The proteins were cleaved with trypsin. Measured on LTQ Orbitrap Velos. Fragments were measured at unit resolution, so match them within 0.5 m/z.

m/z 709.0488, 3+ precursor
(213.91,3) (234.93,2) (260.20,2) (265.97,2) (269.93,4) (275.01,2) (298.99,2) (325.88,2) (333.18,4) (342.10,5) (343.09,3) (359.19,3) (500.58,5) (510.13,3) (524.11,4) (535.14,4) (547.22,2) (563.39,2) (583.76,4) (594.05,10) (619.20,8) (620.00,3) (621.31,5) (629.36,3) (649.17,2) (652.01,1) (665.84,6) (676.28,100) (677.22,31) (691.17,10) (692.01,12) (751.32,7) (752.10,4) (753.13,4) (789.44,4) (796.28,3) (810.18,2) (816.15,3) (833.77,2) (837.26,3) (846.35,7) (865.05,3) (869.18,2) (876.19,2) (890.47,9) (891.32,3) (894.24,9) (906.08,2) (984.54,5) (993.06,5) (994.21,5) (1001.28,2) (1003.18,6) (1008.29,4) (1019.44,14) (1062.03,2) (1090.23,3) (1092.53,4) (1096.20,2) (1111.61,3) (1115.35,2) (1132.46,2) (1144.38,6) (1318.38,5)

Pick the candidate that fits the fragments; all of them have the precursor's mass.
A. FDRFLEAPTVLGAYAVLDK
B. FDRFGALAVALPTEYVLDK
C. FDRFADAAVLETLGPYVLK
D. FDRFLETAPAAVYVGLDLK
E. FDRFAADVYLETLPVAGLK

Candidate C, FDRFADAAVLETLGPYVLK.

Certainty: confident
Fragment assignments: 234.93 = a2+; 342.10 = y3-NH3+; 359.19 = y3+; 510.13 = y9++; 676.28 = y6+; 677.22 = y6+ isotope; 789.44 = y7+; 890.47 = y8+; 891.32 = y8+ isotope; 894.24 = b8+; 1019.44 = y9+; 1132.46 = y10+